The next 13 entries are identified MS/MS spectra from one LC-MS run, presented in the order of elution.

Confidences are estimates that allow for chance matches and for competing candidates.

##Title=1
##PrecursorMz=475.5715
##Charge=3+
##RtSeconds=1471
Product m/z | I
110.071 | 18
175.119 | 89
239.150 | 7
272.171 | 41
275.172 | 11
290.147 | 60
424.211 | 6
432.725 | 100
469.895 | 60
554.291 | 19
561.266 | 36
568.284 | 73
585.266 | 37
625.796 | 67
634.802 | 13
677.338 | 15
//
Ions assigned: 175.119 y1, 290.147 y2, 561.266 y5, 585.266 y10++, 275.172 b4++, 432.725 b7++, 568.284 b10++, 625.796 b11++, 239.150 b2-NH3, 424.211 b7-NH3++, 469.895 parent-NH3+++, 110.071 H immonium
Best match: VRHRAEDAAEDR
Chance of being right: 0.90
Lower-ranked matches: nothing close

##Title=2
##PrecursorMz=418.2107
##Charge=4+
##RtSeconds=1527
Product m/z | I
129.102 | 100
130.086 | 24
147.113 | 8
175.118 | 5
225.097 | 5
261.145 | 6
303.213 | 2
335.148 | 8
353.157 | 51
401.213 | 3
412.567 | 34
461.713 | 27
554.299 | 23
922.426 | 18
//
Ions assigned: 147.113 y1, 922.426 y8, 461.713 y8++, 225.097 b2, 353.157 b3, 129.102 y1-H2O, 130.086 y1-NH3, 335.148 b3-H2O
Best match: HSQPVAKPAHMDHSK
Chance of being right: 0.90
Lower-ranked matches: nothing close

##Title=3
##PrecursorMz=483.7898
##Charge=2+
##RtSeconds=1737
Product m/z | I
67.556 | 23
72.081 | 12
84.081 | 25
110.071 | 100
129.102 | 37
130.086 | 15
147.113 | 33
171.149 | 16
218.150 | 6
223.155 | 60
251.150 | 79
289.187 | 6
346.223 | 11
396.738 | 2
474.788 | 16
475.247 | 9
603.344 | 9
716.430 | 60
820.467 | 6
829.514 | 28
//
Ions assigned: 147.113 y1, 218.150 y2, 289.187 y3, 475.247 y5, 603.344 y6, 716.430 y7, 829.514 y8, 251.150 b2, 820.467 b8, 129.102 y1-H2O, 130.086 y1-NH3, 346.223 b3-H2O, 223.155 a2, 474.788 parent-H2O++, 84.081 K-NH3 immonium, 110.071 H immonium
Best match: HLLKGEAAK
Chance of being right: 0.99
Lower-ranked matches: nothing close

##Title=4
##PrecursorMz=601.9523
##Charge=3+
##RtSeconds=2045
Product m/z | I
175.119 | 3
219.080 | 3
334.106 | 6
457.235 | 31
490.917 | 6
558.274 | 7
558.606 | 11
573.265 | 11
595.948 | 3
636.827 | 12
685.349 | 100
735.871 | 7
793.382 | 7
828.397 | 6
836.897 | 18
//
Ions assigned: 175.119 y1, 636.827 y12++, 685.349 y13++, 735.871 y14++, 490.917 y14+++, 793.382 y15++, 836.897 y16++, 558.274 y16+++, 219.080 b2, 334.106 b3, 828.397 y16-NH3++, 595.948 parent-H2O+++, 558.606 y16+++ isotope
Best match: MSDTPGEKVEGNRGGNR
Chance of being right: 0.90
Lower-ranked matches: nothing close

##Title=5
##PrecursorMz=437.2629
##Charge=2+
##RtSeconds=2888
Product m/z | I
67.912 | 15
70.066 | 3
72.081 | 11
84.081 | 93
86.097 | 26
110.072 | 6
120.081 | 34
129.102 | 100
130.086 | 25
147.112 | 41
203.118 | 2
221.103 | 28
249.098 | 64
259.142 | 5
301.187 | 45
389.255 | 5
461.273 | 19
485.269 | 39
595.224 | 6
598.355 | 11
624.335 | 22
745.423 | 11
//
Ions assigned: 147.112 y1, 301.187 y3, 485.269 y5, 598.355 y6, 745.423 y7, 389.255 b3, 129.102 y1-H2O, 130.086 y1-NH3, 259.142 b2-NH3, 70.066 P immonium, 84.081 K-NH3 immonium, 86.097 L/I immonium, 120.081 F immonium
Best match: KFIPSPGK
Chance of being right: 0.99
Lower-ranked matches: nothing close

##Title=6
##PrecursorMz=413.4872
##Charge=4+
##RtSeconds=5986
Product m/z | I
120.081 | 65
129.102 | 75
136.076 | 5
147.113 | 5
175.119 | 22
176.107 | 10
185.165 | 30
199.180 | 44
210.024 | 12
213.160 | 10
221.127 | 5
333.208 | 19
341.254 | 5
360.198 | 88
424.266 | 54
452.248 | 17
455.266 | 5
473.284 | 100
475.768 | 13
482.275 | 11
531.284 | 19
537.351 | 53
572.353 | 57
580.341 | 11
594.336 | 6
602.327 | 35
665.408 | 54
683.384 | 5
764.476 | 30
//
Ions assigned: 147.113 y1, 452.248 y4, 580.341 y5, 764.476 y7, 475.768 y9++, 360.198 y10+++, 341.254 b3, 129.102 y1-H2O, 531.284 y10-NH3++, 455.266 b4-NH3, 683.384 b6-H2O, 120.081 F immonium
Best match: KVLMTQGEALKGFTK
Chance of being right: 0.99
Lower-ranked matches: nothing close
Likely interfering peptide: ARPVLQVLGQR [z=3] - 175.119 y1, 424.266 b4, 473.284 y4, 537.351 b5, 572.353 y5, 665.408 b6

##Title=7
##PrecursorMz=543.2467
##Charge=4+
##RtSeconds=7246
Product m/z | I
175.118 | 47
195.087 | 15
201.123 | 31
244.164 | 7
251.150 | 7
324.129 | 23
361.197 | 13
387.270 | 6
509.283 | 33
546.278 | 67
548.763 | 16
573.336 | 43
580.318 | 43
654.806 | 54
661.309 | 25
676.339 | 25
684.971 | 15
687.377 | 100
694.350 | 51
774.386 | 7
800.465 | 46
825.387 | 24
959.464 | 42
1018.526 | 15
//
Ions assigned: 175.118 y1, 361.197 y2, 546.278 y4, 661.309 y5, 774.386 y6, 959.464 y8, 548.763 y9++, 654.806 y11++, 201.123 a2, 195.087 int. GH, 324.129 int. EGH
Best match: VEGHEYFPDHGQLDGQWR
Chance of being right: 0.90
Lower-ranked matches: nothing close
Likely interfering peptide: HIIENSMLNGEVIR [z=3] - 251.150 b2, 387.270 y3, 573.336 y5, 687.377 y6, 694.350 b6, 800.465 y7, 825.387 b7, 1018.526 y9

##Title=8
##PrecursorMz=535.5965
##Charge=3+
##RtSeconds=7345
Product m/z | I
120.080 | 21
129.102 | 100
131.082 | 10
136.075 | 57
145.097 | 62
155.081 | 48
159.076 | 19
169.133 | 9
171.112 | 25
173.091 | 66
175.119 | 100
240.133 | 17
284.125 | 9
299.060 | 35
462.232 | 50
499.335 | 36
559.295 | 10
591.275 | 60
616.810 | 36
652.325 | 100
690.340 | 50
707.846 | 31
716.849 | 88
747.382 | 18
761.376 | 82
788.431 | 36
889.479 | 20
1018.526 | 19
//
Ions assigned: 175.119 y1, 462.232 y4, 591.275 y5, 690.340 y6, 761.376 y7, 889.479 y8, 1018.526 y9, 559.295 y10++, 616.810 y11++, 652.325 y12++, 716.849 y13++, 173.091 b2, 707.846 y13-H2O++, 155.081 b2-H2O, 284.125 b3-H2O, 145.097 a2, 131.082 int. SA-CO, 159.076 int. SA, 171.112 int. AV
Best match: ATEADVEKAVESAER
Chance of being right: 0.99
Lower-ranked matches: nothing close

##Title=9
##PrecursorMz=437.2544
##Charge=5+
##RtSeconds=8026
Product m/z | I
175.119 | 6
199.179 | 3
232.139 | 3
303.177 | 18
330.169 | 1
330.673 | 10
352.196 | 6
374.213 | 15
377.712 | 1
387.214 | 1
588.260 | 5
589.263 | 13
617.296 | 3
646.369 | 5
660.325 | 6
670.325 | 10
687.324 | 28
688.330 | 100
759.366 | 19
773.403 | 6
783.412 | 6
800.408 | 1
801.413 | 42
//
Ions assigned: 175.119 y1, 232.139 y2, 303.177 y3, 374.213 y4, 352.196 b3
Best match: TLHIHTPLIESRPLSLAAGR
Chance of being right: 0.90
Lower-ranked matches: nothing close

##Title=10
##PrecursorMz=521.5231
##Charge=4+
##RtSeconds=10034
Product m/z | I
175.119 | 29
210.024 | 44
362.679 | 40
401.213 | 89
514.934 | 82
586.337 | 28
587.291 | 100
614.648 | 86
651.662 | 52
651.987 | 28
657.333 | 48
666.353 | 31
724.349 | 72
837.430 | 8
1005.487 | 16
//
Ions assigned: 175.119 y1, 401.213 y3, 587.291 y4, 724.349 y5, 362.679 y5++, 837.430 y6, 614.648 y14+++, 657.333 y15+++
Best match: LQTDRIDLYQLHWPER
Chance of being right: 0.90
Lower-ranked matches: nothing close

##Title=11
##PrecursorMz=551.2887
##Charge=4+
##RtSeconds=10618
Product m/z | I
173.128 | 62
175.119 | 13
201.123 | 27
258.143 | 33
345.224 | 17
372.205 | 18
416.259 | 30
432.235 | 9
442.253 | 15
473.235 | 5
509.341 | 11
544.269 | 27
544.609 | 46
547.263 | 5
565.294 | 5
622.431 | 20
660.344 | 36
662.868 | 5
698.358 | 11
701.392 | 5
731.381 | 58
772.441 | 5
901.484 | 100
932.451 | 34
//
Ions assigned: 175.119 y1, 345.224 y3, 416.259 y4, 701.392 y7, 772.441 y8, 901.484 y9, 473.235 b6, 544.269 b7
Best match: AGATTAAGSTITQAVEAGDLAVAR
Chance of being right: 0.90
Lower-ranked matches: nothing close

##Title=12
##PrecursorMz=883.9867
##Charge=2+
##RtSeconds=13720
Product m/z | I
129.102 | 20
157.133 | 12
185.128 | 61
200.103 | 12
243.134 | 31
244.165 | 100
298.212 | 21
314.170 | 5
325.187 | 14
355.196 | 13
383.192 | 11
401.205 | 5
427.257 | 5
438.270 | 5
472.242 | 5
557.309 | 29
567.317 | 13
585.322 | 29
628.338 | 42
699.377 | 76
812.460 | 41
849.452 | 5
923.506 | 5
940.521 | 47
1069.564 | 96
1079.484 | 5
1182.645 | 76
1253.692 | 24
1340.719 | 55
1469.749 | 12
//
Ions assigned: 244.165 y2, 557.309 y5, 628.338 y6, 699.377 y7, 812.460 y8, 940.521 y9, 1069.564 y10, 1182.645 y11, 1253.692 y12, 1340.719 y13, 1469.749 y14, 185.128 b2, 298.212 b3, 427.257 b4, 585.322 b6, 129.102 y1-H2O, 355.196 y3-NH3, 567.317 b6-H2O, 157.133 a2, 200.103 int. AQ, 243.134 int. LE, 314.170 int. ALE, 401.205 int. ALES
Best match: LALESALEQLAANAQPK
Chance of being right: 0.99
Lower-ranked matches: nothing close

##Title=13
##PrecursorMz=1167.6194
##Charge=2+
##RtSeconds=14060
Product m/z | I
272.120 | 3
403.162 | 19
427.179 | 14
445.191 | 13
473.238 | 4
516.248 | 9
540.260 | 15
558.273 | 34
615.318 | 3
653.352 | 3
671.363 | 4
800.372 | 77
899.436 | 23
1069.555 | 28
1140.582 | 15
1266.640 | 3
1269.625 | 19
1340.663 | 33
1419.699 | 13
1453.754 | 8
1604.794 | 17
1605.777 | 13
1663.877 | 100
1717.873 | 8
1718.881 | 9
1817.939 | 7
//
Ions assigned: 473.238 y4, 800.372 y7, 899.436 y8, 1069.555 y10, 1140.582 y11, 1269.625 y12, 1340.663 y13, 1453.754 y14, 1663.877 y16, 558.273 b5, 671.363 b6, 540.260 b5-H2O, 653.352 b6-H2O, 272.120 int. AEA, 445.191 int. LDDT
Best match: ILDDTLPLLAEAGIVPTENPDK
Chance of being right: 0.90
Lower-ranked matches: nothing close

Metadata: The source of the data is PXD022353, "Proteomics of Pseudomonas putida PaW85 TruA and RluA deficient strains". The sample was obtained from Pseudomonas putida KT2440. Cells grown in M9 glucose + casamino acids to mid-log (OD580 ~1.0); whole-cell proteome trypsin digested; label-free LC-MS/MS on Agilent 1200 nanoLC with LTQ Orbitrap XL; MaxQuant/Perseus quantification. The sample: strain: PaW85 (KT2440 isogenic); material: whole cells; genotype: wild type; medium: M9 glucose + casamino acids; time: mid-log phase. Proteins were proteolysed with trypsin. MS/MS acquired on LTQ Orbitrap XL.